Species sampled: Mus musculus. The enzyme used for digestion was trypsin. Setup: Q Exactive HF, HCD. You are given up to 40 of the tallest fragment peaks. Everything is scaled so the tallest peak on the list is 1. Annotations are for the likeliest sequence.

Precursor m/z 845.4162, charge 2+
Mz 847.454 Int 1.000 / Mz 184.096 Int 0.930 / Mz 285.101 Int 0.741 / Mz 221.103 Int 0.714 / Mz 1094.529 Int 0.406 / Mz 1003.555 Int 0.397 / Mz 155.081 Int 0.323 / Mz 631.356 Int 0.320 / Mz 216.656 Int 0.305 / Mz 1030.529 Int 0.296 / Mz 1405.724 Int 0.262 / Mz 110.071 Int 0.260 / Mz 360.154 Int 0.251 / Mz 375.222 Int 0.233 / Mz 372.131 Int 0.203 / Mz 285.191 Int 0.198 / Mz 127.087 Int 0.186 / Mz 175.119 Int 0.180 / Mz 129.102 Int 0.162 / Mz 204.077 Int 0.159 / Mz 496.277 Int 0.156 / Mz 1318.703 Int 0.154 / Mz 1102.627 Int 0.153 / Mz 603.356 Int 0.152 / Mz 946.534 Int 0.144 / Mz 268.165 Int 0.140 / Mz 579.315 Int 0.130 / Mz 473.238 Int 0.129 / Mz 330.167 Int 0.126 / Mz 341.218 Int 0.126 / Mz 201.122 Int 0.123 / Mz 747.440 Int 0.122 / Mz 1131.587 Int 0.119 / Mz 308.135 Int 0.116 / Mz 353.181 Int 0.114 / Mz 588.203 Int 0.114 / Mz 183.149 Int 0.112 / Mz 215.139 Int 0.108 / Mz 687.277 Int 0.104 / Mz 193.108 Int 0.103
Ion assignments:
b2	285.101
b2-CH4SO	221.103
y8	1003.555
y12	1405.724
imm(H)	110.071
b3	372.131
y1	175.119
y11	1318.703
y9	1102.627
y4	603.356
y7	946.534
b3-CH4SO	308.135
b5	588.203
b6	687.277
Hits:
#1 M(ox)HSSEVGPFVSK(succ)IR 0.99
Modified residues: oxidation on M1 and succinylation on K12
Mass error: -0.8 ppm
Intensity explained: 37%
Bonds covered: 7 of 13
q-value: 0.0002
Measured neutral mass: 1688.818 Da
Residues the ladder does not order: M1-H2, S4-E5, P8-V10, S11-I13